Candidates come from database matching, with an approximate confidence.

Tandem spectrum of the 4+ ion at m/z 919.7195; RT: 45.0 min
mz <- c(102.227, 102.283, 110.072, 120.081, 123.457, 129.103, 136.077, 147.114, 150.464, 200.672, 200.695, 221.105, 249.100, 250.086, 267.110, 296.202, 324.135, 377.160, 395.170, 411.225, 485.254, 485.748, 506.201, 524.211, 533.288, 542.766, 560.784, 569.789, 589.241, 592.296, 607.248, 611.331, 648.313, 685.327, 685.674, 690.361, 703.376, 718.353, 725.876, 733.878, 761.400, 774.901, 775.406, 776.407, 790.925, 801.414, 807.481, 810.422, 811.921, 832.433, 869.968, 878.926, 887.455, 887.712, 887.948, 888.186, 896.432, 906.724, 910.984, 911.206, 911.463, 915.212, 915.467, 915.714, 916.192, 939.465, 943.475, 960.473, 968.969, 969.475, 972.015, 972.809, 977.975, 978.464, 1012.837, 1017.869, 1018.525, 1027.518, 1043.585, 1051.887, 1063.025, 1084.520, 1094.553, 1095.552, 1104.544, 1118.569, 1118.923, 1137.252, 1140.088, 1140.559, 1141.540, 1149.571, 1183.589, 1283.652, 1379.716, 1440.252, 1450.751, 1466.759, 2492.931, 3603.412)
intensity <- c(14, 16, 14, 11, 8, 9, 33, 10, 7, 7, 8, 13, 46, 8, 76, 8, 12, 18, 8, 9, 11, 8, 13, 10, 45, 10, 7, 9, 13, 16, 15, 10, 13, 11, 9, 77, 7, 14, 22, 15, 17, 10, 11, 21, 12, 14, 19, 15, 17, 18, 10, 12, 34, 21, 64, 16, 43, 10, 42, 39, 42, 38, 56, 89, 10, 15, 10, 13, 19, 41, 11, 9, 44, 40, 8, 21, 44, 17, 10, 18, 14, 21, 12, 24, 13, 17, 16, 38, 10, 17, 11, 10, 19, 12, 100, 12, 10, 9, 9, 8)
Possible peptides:
1) EHGAETPFLRPAELAGDYVATAPVVDHALDWATR 0.99
Mods: none; Elemental formula: C165H247N45O51; Mass error: +10.1 ppm; Explained intensity: 63%; Backbone bonds with an ion: 23 of 33; Measured neutral mass: 3674.849 Da
Identified fragments:
m/z 110.072: imm. H
m/z 120.081: imm. F
m/z 136.077: imm. Y
m/z 249.100: b2-H2O
m/z 267.110: b2
m/z 324.135: b3
m/z 377.160: b4-H2O
m/z 395.170: b4
m/z 411.225: internal PAEL
m/z 485.254: y8²⁺
m/z 506.201: b5-H2O
m/z 524.211: b5
m/z 533.288: y4
m/z 542.766: y9²⁺
m/z 560.784: b10-H2O²⁺
m/z 569.789: b10²⁺
m/z 592.296: y10²⁺
m/z 607.248: b6-H2O
m/z 648.313: y5
m/z 685.327: b19³⁺
m/z 690.361: y12²⁺
m/z 718.353: b13²⁺
m/z 725.876: y13²⁺
m/z 761.400: y6
m/z 774.901: b14²⁺
m/z 775.406: b14²⁺ M+1
m/z 776.407: y14²⁺
m/z 801.414: b15-H2O²⁺
m/z 810.422: b15²⁺
m/z 811.921: y15²⁺
m/z 832.433: y7
m/z 887.455: y33⁴⁺
m/z 887.712: y33⁴⁺ M+1
m/z 896.432: b17²⁺
m/z 915.212: precursor-H2O⁴⁺
m/z 915.467: precursor-NH3⁴⁺
m/z 915.714: precursor-NH3⁴⁺ M+1
m/z 968.969: b18-H2O²⁺
m/z 969.475: y8
m/z 977.975: b18²⁺
m/z 1017.869: y28³⁺
m/z 1027.518: b19²⁺
m/z 1063.025: b20²⁺
m/z 1084.520: y9
m/z 1094.553: y30³⁺
m/z 1104.544: b21-H2O²⁺
m/z 1137.252: y32³⁺
m/z 1140.088: b22-H2O²⁺
m/z 1140.559: b22-NH3²⁺
m/z 1183.589: y10
m/z 1379.716: y12
m/z 1450.751: y13

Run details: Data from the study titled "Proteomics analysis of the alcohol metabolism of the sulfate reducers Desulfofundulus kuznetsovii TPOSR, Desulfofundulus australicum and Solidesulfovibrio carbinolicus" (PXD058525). The sample was digested using trypsin. Note that the data were acquired on Orbitrap Exploris 480 with HCD fragmentation.